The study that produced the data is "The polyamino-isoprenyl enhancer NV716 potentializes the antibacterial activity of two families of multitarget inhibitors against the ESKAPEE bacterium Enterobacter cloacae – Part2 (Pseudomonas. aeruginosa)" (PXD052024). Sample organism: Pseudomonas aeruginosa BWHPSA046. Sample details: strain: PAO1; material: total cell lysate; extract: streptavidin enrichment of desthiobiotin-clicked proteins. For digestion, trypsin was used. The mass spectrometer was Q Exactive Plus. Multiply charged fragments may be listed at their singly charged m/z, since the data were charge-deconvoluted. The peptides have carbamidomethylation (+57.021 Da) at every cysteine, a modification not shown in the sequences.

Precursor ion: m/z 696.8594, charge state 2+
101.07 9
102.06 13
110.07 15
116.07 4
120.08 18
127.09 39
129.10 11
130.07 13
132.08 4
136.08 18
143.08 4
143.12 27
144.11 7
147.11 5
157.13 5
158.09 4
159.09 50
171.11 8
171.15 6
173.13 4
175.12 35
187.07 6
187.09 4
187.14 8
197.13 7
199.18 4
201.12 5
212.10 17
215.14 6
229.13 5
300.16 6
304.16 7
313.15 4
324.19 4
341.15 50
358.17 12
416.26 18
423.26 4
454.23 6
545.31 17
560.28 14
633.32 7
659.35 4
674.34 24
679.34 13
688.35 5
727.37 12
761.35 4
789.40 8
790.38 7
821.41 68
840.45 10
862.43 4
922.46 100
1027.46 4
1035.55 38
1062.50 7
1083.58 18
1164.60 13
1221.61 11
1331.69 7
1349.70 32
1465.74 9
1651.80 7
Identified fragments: y1 175.12, y4 416.26, y5 545.31, y6 674.34, y7 821.41, y8 922.46, y9 1035.55, y10 1164.60, y11 1221.61, b2 229.13, b3 358.17, y1-NH3 158.09, b2-NH3 212.10, b3-NH3 341.15, b4-NH3 454.23, a1 144.11, precursor-NH3^2+ 688.35, internal GE 187.07, internal LT-CO 187.14, internal LT-H2O 197.13, internal LT 215.14, internal GEL 300.16, immonium E 102.06, immonium F 120.08
Top hit: K(+43.01)GELTFEEGALR - more likely than not; or (+43.01)-KGELTFEEGALR - less likely